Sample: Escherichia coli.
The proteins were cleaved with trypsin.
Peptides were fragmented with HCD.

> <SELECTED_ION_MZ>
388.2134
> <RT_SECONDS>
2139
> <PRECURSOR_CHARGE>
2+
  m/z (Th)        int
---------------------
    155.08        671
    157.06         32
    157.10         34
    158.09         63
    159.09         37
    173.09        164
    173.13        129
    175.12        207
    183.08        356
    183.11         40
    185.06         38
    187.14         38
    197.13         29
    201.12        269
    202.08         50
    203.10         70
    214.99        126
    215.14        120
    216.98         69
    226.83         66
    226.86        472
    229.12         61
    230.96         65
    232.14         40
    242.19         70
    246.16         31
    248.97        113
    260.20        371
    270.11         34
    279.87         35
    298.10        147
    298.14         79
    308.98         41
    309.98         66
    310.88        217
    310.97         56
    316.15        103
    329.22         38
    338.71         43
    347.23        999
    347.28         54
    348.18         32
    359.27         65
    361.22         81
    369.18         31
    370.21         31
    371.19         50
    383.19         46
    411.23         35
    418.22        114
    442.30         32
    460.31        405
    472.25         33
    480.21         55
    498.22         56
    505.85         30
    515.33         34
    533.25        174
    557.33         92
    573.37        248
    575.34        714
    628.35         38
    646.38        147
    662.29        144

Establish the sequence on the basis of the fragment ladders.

The 2+ precursor at m/z 388.2134 corresponds to a neutral mass of 774.412 Da.

y ladder (C-terminus first), start = water + proton (19.018):
y2 260.20: +241.18 = maybe K + L/I; order not shown
y3 347.23: +87.03 = S
y4 460.31: +113.08 = L/I
y5 575.34: +115.03 = D
y6 646.38: +71.04 = A
Between the last y ion and the whole peptide (MH+): 129.04 = E

That gives EADLS[241.18]; these steps do not settle the rest. Mass does not tell L from I, so L stands for either.

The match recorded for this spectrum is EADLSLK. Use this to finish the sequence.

- LK: calculated 241.179, observed 241.18
The whole peptide comes to 774.412 Da, against 774.412 measured.

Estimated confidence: firm
Peak annotations:
173.09,a2
173.13,LS-CO internal
183.08,b2-H2O
183.11,LS-H2O internal
201.12,LS internal
229.12,DL internal
242.19,y2-H2O
260.20,y2
298.10,b3-H2O
298.14,DLS-H2O internal
316.15,DLS internal
329.22,y3-H2O
347.23,y3
442.30,y4-H2O
460.31,y4
498.22,b5-H2O
557.33,y5-H2O
575.34,y5
646.38,y6